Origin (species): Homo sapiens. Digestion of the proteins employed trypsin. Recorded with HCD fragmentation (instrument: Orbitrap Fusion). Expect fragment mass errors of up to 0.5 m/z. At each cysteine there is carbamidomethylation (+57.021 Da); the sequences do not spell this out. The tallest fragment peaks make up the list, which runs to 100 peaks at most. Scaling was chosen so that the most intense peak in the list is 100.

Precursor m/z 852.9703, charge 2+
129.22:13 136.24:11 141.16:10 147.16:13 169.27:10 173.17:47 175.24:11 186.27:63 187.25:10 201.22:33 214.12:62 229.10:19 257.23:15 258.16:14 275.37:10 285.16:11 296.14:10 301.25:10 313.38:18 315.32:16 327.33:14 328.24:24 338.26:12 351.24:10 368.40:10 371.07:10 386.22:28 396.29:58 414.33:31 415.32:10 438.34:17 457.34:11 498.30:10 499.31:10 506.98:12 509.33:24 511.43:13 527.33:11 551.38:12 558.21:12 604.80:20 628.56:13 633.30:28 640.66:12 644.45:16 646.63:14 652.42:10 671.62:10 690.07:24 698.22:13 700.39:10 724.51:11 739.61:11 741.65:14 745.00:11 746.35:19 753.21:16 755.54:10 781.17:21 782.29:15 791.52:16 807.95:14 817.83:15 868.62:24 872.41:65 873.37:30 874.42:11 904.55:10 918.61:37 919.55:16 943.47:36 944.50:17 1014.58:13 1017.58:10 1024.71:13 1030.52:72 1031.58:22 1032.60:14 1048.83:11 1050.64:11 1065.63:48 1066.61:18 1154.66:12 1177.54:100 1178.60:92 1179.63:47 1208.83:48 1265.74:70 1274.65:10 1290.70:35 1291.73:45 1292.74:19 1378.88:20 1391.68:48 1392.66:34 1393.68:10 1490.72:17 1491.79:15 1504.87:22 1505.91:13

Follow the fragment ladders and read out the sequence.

Precursor record: m/z 852.9703 | charge 2+ | neutral mass 1703.926 Da.

y ions read from the C-terminal end; the starting point is water plus a proton (19.018):
y1 147.16: +128.14 = K/Q
y2 275.37: +128.21 = K/Q
y3 438.34: +162.97 = Y
y4 551.38: +113.04 = L/I
y5 652.42: +101.04 = T
y7 918.61: +266.19 = a gap that may be E + H (this step gives no order)
y8 1065.63: +147.02 = F
y10 1291.73: +226.10 = a gap that may be E + P, or L/I + L/I (this step gives no order)
y(n) 1504.87: +213.14 = a gap that may be G + R, or N + V (this step gives no order)
Mass difference, last y ion to MH+: 200.06 = a gap that may be A + E, or L/I + S, or T + V (this step gives no order)

b series from the N-terminal end, starting value H+ (1.007):
b2 201.22: +200.21 = a gap that may be A + E, or L/I + S, or T + V (this step gives no order)
b(n) 315.32: +114.10 = a gap consistent with N, or G + G
b(n) 414.33: +99.01 = V
b(n) 527.33: +113.00 = L/I
b(n) 1154.66: +627.33 = a gap (residues unknown)

Across the two ladders, b 527.33 to the complement of y 1065.63: 112.98 = L/I

Combined: <200.21><114.10>VLLF<266.19>TLY(K/Q)(K/Q). These steps give only the mass of each gap. Each L may be isoleucine.

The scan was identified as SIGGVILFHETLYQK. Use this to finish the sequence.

200.21 Da is SI, whose residues add up to 200.116.
114.10 Da is GG, whose residues add up to 114.043.
266.19 Da is HE, whose residues add up to 266.102.
Its calculated mass is 1703.925 Da, and the precursor gives 1703.926.

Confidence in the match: 0.99
Ions assigned: 129.22 y1-H2O | 136.24 imm. Y | 147.16 y1 | 173.17 a2 | 201.22 b2 | 257.23 y2-H2O | 275.37 y2 | 315.32 b4 | 386.22 a5 | 396.29 b5-H2O | 414.33 b5 | 415.32 b5 isotope | 438.34 y3 | 499.31 a6 | 509.33 b6-H2O | 527.33 b6 | 551.38 y4 | 646.63 y10++ | 652.42 y5 | 724.51 y12++ | 753.21 y13++ | 918.61 y7 | 919.55 y7 isotope | 1065.63 y8 | 1066.61 y8 isotope | 1154.66 b11 | 1291.73 y10 | 1292.74 y10 isotope | 1504.87 y13 | 1505.91 y13 isotope